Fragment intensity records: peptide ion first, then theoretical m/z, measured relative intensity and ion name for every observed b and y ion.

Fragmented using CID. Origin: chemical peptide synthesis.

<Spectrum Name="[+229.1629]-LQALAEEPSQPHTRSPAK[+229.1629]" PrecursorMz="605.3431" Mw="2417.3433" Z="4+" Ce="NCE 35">
<moz>374.891 376.276 444.777 447.313 471.313 478.939 513.306 521.953 542.350 544.366 561.833 564.967 588.646 596.658 625.862 626.341 655.434 658.020 669.378 681.699 692.706 717.904 726.471 765.909 782.426 846.947 855.514 882.466 984.556 986.526</moz>
<relInt>10 30 30 10 20 460 20 40 110 30 260 50 30 50 50 10 200 10 70 30 10 999 160 10 120 100 120 60 140 20</relInt>
<ion>"y(8)(3+)" "y(1)" "y(6)(2+)" "y(2)" "b(2)" "y(11)(3+)" "y(7)(2+)" "y(12)(3+)" "b(3)" "y(3)" "y(8)(2+)" "y(13)(3+)" "y(14)(3+)" "b(14)(3+)" "y(9)(2+)" "y(15)(3+)" "b(4)" "b(16)(3+)" "y(10)(2+)" "b(17)(3+)" "y(17)(3+)" "y(11)(2+)" "b(5)" "b(12)(2+)" "y(12)(2+)" "y(13)(2+)" "b(6)" "y(14)(2+)" "b(7)" "b(16)(2+)"</ion>
</Spectrum>

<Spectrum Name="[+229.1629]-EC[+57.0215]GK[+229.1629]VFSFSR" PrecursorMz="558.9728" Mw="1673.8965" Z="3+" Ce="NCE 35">
<moz>175.119 248.629 262.151 322.164 359.213 409.219 467.265 496.251 516.799 519.243 550.327 576.265 578.837 590.333 633.849 643.320 658.853 707.384 742.388 750.900</moz>
<relInt>140 30 30 10 230 50 370 110 809 110 90 230 230 779 999 200 839 759 450 829</relInt>
<ion>"y(1)" "y(4)(2+)" "y(2)" "y(5)(2+)" "b(1)" "y(3)" "b(4)(2+)" "y(4)" "b(5)(2+)" "b(2)" "y(7)(2+)" "b(3)" "y(8)(2+)" "b(6)(2+)" "b(7)(2+)" "y(5)" "y(9)(2+)" "b(8)(2+)" "y(6)" "b(9)(2+)"</ion>
</Spectrum>

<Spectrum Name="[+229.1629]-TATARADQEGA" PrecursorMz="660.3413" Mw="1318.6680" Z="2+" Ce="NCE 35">
<moz>331.218 365.724 401.243 402.255 404.178 458.756 459.717 503.303 522.785 574.340 587.307 590.242 615.817 730.441 746.343 817.380 916.505 918.428 989.465 1044.564</moz>
<relInt>50 80 30 50 10 999 460 60 140 90 500 10 140 10 30 40 80 60 120 10</relInt>
<ion>"b(1)" "b(5)(2+)" "b(6)(2+)" "b(2)" "y(4)" "b(7)(2+)" "y(9)(2+)" "b(3)" "b(8)(2+)" "b(4)" "b(9)(2+)" "y(6)" "b(10)(2+)" "b(5)" "y(7)" "y(8)" "b(7)" "y(9)" "y(10)" "b(8)"</ion>
</Spectrum>

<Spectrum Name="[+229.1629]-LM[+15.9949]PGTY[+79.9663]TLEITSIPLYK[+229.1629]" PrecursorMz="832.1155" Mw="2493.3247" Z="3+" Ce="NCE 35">
<moz>343.254 375.242 376.276 475.300 490.290 539.339 587.342 644.364 652.423 703.429 745.412 749.476 753.953 862.560 875.468 949.592 954.502 988.441 1003.028 1050.640 1076.546 1089.489 1202.573 1331.616 1506.898</moz>
<relInt>20 20 140 10 50 40 40 20 20 30 50 999 40 50 10 40 10 10 20 20 60 10 10 40 20</relInt>
<ion>"b(1)" "y(4)(2+)" "y(1)" "y(6)(2+)" "b(2)" "y(2)" "b(3)" "b(4)" "y(3)" "y(10)(2+)" "b(5)" "y(4)" "y(11)(2+)" "y(5)" "y(12)(2+)" "y(6)" "y(14)(2+)" "b(6)" "y(15)(2+)" "y(7)" "y(16)(2+)" "b(7)" "b(8)" "b(9)" "y(11)"</ion>
</Spectrum>

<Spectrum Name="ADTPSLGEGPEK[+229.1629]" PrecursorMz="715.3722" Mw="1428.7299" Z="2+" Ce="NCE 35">
<moz>376.276 472.204 479.774 505.318 523.290 571.816 585.288 602.371 622.340 642.309 659.393 679.854 771.352 788.435 828.373 845.457 958.541 1045.573 1054.469 1142.625</moz>
<relInt>110 20 30 20 30 999 120 230 280 50 549 40 200 120 120 589 80 40 70 30</relInt>
<ion>"y(1)" "b(5)" "y(7)(2+)" "y(2)" "y(8)(2+)" "y(9)(2+)" "b(6)" "y(3)" "y(10)(2+)" "b(7)" "y(4)" "y(11)(2+)" "b(8)" "y(5)" "b(9)" "y(6)" "y(7)" "y(8)" "b(11)" "y(9)"</ion>
</Spectrum>

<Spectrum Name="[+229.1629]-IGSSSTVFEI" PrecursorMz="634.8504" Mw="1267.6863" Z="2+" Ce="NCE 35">
<moz>261.145 343.254 408.213 507.281 608.329 762.419 861.488 926.447 1008.556 1137.599</moz>
<relInt>139 139 444 55 55 83 999 28 388 83</relInt>
<ion>"y(2)" "b(1)" "y(3)" "y(4)" "y(5)" "b(6)" "b(7)" "y(9)" "b(8)" "b(9)"</ion>
</Spectrum>

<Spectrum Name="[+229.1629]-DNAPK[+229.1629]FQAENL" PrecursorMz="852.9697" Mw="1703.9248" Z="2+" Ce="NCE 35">
<moz>345.197 459.240 492.798 530.277 566.332 574.283 627.330 630.361 665.880 721.352 730.401 984.588 1078.609 1131.656 1175.662 1246.699 1259.715 1330.752 1360.742 1459.795</moz>
<relInt>280 260 160 310 160 40 20 619 639 100 999 120 40 100 529 140 60 30 240 30</relInt>
<ion>"b(1)" "b(2)" "b(5)(2+)" "b(3)" "b(6)(2+)" "y(5)" "b(4)" "b(7)(2+)" "b(8)(2+)" "y(6)" "b(9)(2+)" "b(5)" "y(7)" "b(6)" "y(8)" "y(9)" "b(7)" "b(8)" "y(10)" "b(9)"</ion>
</Spectrum>

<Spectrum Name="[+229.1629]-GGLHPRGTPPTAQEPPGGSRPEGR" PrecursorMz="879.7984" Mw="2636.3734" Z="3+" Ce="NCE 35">
<moz>424.259 457.297 458.236 503.293 505.262 594.356 650.870 669.331 686.388 691.409 719.855 750.418 758.390 814.939 815.412 816.908 847.510 863.465 867.432 895.943 912.465 1005.579 1009.517 1091.049 1138.560 1176.102 1203.627 1232.138 1266.619 1371.769 1499.828 1628.871</moz>
<relInt>33 67 67 33 899 67 50 17 50 50 33 100 67 649 649 350 999 200 100 33 50 67 200 166 33 33 250 117 33 17 33 400</relInt>
<ion>"b(6)(2+)" "b(3)" "y(4)" "b(8)(2+)" "y(10)(2+)" "b(4)" "b(11)(2+)" "y(13)(2+)" "b(12)(2+)" "b(5)" "y(14)(2+)" "b(13)(2+)" "y(7)" "b(14)(2+)" "y(8)" "y(16)(2+)" "b(6)" "b(15)(2+)" "y(17)(2+)" "y(18)(2+)" "y(9)" "b(8)" "y(10)" "y(21)(2+)" "y(11)" "y(23)(2+)" "b(22)(2+)" "b(23)(2+)" "y(12)" "b(12)" "b(13)" "b(14)"</ion>
</Spectrum>

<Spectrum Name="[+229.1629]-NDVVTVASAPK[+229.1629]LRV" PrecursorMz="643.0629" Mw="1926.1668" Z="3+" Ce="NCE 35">
<moz>274.187 344.213 372.768 387.271 421.295 456.813 459.240 500.329 535.848 558.308 585.382 635.906 657.377 685.440 734.974 744.529 758.425 770.959 792.488 827.501 841.582 857.493 912.619 928.530 999.651 1015.562 1070.688 1086.599 1169.757 1270.804 1369.873</moz>
<relInt>15 77 31 77 184 61 707 138 215 446 184 169 384 384 999 31 446 108 215 77 722 230 138 123 292 61 277 31 61 77 31</relInt>
<ion>"y(2)" "b(1)" "y(4)(2+)" "y(3)" "y(5)(2+)" "y(6)(2+)" "b(2)" "y(7)(2+)" "y(8)(2+)" "b(3)" "y(9)(2+)" "y(10)(2+)" "b(4)" "y(11)(2+)" "y(12)(2+)" "y(4)" "b(5)" "b(11)(2+)" "y(13)(2+)" "b(12)(2+)" "y(5)" "b(6)" "y(6)" "b(7)" "y(7)" "b(8)" "y(8)" "b(9)" "y(9)" "y(10)" "y(11)"</ion>
</Spectrum>